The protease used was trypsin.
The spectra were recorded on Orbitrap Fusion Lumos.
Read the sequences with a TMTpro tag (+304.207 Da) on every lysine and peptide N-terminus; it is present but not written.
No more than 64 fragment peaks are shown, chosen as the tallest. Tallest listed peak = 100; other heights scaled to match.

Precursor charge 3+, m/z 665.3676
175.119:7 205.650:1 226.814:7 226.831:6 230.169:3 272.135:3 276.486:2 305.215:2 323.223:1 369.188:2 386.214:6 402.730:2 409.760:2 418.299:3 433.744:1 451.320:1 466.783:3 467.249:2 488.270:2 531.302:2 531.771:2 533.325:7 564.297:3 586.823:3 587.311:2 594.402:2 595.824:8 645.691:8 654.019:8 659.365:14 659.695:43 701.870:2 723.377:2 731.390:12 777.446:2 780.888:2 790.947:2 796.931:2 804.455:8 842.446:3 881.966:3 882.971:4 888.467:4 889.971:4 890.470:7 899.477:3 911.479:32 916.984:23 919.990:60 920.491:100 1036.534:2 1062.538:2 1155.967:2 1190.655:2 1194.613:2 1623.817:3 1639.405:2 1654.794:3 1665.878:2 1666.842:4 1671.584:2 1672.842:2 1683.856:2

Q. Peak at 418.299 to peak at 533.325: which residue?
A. The residue mass of aspartate (D) is 115.027, which matches the gap of 115.026.

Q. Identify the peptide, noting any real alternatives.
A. IDRDEENKPNR
Posterior probability: 99%
Competing matches: none

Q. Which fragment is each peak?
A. y1 = 175.119, y2-17 = 272.135, intact tag = 305.215, y3-17 = 369.188, y3 = 386.214, b4^2 = 402.730, y4^2 = 409.760, b1 = 418.299, y5^2 = 466.783, b5^2 = 467.249, y6^2 = 531.302, b6^2 = 531.771, b2 = 533.325, y7-18^2 = 586.823, y7-17^2 = 587.311, y7^2 = 595.824, parent-18^3 = 659.365, parent-17^3 = 659.695, y9^2 = 731.390, b4 = 804.455, b6 = 1062.538, y7 = 1190.655

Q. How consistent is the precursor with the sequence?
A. Error -1.4 ppm vs. calculated m/z 665.3685.

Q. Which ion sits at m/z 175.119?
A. m/z 175.119 corresponds to y1, i.e. the last residue (R), charge 1+.

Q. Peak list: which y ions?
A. y1, y3, y4, y5, y6, y7 and y9.

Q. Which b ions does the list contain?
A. b1, b2, b4, b5 and b6.